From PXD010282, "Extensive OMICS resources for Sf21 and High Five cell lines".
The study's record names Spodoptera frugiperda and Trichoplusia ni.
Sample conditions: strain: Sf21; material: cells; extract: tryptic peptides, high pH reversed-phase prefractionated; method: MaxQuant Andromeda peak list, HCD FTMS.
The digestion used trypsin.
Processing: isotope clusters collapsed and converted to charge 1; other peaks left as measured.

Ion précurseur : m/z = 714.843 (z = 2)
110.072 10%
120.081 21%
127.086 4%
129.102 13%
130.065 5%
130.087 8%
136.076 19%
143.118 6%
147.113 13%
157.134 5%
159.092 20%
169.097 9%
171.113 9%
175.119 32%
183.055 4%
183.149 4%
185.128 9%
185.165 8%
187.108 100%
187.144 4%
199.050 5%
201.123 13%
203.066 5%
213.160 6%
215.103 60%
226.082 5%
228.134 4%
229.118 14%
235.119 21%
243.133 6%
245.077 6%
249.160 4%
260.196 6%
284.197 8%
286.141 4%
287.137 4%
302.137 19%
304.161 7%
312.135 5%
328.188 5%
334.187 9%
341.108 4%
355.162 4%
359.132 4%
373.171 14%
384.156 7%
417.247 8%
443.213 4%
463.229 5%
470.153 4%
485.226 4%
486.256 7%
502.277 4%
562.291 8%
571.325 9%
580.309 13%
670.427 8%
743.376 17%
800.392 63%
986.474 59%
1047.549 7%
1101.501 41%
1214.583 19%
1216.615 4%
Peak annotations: y1 +R at 175.119, y2 +E at 304.161, y3 +I at 417.247, y4 +Y at 580.309, y5 +Y at 743.376, y6 +G at 800.392, y7 +W at 986.474, y8 +D at 1101.501, y9 +L at 1214.583, b2 +DV at 215.103, b3 +L at 328.188, b4 +D at 443.213, y2-NH3 at 287.137, y7-NH3²⁺ at 485.226, a2 at 187.108, int(VL-CO) at 185.165, int(LD-CO) at 201.123, int(VL) at 213.160, int(LD) at 229.118, int(IE) at 243.133, int(GYY) at 384.156, imm. Y at 136.076, imm. W at 159.092
Best candidate: DVLDWGYYIER - near certain
PTMs: none | Measured neutral mass: 1427.671 Da